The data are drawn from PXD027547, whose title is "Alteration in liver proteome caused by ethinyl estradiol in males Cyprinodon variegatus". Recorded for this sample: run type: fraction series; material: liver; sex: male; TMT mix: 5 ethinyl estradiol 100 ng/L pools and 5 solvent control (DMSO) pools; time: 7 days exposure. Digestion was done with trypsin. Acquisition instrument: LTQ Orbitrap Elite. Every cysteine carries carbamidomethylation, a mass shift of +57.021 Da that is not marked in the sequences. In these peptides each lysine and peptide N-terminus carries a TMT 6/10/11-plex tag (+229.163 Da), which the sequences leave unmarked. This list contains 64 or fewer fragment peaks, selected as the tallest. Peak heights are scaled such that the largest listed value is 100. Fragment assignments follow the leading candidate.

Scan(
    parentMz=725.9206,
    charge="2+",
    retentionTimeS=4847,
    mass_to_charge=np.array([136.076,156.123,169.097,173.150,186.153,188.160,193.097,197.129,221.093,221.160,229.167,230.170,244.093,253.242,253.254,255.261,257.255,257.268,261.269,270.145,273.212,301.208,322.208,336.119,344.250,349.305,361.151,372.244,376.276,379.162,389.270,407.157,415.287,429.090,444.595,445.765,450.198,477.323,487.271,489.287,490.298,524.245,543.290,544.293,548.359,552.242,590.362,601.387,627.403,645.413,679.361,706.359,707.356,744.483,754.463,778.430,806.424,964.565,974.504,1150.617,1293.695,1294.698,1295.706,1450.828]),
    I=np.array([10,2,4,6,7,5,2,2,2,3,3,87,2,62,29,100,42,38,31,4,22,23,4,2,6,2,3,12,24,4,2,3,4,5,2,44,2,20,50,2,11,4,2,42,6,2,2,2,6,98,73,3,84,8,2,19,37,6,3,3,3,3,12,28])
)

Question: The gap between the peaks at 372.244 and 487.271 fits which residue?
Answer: Difference 115.027, in line with aspartate (D) (residue mass 115.027).

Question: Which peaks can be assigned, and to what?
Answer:
376.276  y1 +K
477.323  y2 +T
548.359  y3 +A
645.413  y4 +P
744.483  y5 +V
964.565  y7 +GY
301.208  b1 +A
372.244  b2 +A
487.271  b3 +D
544.293  b4 +G
707.356  b5 +Y
806.424  b6 +V
627.403  y4-H2O
445.765  y6-NH3++
273.212  a1
344.250  a2
679.361  a5
778.430  a6
1450.828  parent
169.097  internal PA
193.097  internal GY-CO
197.129  internal VP
221.093  internal GY
244.093  internal ADG
270.145  internal PAT
336.119  internal DGY
407.157  internal ADGY
136.076  Imm-Y
230.170  intact tag

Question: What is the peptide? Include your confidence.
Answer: AADGYVPATK
Est. probability: 0.99

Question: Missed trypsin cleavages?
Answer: It has none.